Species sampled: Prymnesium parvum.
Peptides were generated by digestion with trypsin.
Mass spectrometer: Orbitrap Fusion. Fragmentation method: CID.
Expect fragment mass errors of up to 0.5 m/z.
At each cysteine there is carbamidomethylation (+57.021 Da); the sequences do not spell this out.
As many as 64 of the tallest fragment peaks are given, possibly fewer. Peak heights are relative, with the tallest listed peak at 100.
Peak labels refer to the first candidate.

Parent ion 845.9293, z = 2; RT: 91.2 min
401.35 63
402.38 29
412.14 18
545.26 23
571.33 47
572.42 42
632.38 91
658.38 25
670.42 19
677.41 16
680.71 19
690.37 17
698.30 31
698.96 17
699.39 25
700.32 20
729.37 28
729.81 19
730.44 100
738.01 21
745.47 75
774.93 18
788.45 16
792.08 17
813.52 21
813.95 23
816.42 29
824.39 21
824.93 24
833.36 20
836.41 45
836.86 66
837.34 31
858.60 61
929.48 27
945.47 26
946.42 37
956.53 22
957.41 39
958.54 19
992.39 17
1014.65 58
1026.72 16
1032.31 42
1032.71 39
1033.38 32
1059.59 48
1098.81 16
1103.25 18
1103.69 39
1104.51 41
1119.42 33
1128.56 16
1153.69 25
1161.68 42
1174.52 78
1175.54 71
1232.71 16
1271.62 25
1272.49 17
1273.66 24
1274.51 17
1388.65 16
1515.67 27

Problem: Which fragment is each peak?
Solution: 545.26 y4; 632.38 y5; 677.41 b6; 745.47 y6; 774.93 y13++; 816.42 b8-NH3; 833.36 b8; 836.86 prec-H2O++; 858.60 y7; 929.48 b9-NH3; 946.42 b9; 1014.65 y9; 1059.59 b10; 1128.56 b11-H2O; 1161.68 y10

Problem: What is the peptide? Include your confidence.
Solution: AACNIM(+15.99)GVILSQELR - high

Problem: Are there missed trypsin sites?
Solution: Zero missed sites.

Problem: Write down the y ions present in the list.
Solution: y4, y5, y6, y7, y9, y10 and y13.